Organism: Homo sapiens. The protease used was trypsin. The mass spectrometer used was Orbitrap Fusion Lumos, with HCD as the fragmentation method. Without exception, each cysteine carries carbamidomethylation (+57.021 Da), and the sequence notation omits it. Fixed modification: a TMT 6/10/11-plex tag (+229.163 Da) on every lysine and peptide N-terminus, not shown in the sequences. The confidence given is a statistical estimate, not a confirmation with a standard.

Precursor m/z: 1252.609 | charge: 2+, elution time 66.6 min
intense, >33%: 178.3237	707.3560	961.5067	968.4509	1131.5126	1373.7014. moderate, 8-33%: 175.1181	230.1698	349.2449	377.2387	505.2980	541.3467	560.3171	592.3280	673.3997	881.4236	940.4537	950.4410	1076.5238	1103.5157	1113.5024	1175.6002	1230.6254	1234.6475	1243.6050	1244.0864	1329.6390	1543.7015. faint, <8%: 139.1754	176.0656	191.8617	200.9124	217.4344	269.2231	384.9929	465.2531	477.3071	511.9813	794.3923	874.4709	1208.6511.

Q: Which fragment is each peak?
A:
- 175.1181: y1 +R
- 560.3171: y5
- 673.3997: y6 +L
- 874.4709: y8 +NS
- 961.5067: y9 +S
- 1076.5238: y10 +D
- 1175.6002: y11 +V
- 1373.7014: y13 +PT
- 377.2387: b1 +F
- 505.2980: b2 +Q
- 592.3280: b3 +S
- 707.3560: b4 +D
- 794.3923: b5 +S
- 881.4236: b6 +S
- 968.4509: b7 +S
- 1131.5126: b8 +Y
- 1543.7015: b12
- 950.4410: b7-H2O
- 1113.5024: b8-H2O
- 349.2449: a1
- 477.3071: a2
- 940.4537: a7
- 1103.5157: a8
- 1243.6050: precursor-H2O++
- 1244.0864: precursor-NH3++
- 230.1698: tag ion

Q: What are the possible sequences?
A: FQSDSSSYPTVDSNSLLGQSR (confident)